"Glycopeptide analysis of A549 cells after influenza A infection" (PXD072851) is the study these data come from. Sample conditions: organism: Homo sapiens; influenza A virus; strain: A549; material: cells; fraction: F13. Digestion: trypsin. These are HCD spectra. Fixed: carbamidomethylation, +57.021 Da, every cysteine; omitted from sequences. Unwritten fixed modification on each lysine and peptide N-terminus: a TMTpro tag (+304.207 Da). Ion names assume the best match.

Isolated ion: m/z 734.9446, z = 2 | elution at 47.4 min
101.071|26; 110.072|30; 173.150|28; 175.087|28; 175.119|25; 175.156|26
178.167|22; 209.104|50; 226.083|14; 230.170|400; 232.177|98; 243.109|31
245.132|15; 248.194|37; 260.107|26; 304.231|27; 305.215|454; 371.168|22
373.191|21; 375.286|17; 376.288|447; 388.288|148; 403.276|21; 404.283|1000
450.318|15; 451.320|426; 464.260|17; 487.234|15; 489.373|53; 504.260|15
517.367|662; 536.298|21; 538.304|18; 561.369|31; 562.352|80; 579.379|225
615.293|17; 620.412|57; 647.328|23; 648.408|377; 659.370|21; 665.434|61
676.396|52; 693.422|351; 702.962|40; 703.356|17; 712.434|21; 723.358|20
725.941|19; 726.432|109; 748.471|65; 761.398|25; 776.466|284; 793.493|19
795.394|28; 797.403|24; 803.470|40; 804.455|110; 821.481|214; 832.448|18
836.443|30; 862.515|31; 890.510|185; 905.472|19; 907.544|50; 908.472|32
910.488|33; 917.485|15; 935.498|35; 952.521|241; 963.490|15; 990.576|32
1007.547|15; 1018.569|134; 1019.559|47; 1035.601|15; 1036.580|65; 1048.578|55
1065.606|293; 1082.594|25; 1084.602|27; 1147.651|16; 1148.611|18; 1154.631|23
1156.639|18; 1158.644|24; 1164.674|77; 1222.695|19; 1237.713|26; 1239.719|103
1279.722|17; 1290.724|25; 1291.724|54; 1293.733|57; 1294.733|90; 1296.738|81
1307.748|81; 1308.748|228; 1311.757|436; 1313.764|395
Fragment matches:
Imm-Q	101.071
internal QN	243.109
internal LM	245.132
internal MQ	260.107
tag ion	305.215
internal QNQ	371.168
internal LMQ	373.191
a1+	376.288
b1+	404.283
y1+	451.320
internal LMQN	487.234
a2+	489.373
b2+	517.367
y2-H2O+	561.369
y2-NH3+	562.352
y2+	579.379
a3+	620.412
b3+	648.408
y3-NH3+	676.396
y3+	693.422
p-H2O++	725.941
p-NH3++	726.432
a4+	748.471
b4+	776.466
y4-H2O+	803.470
y4-NH3+	804.455
y4+	821.481
a5+	862.515
b5+	890.510
y5-NH3+	935.498
y5+	952.521
a6+	990.576
b6+	1018.569
y6-NH3+	1048.578
y6+	1065.606
Candidate: VLMQNQK
Assignment confidence: almost certain, 99%
Lower-ranked matches: none found
Monoisotopic mass: 1467.8729 Da; Share of listed intensity explained: 64%; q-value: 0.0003; Species: Homo sapiens; Precursor neutral mass: 1467.875 Da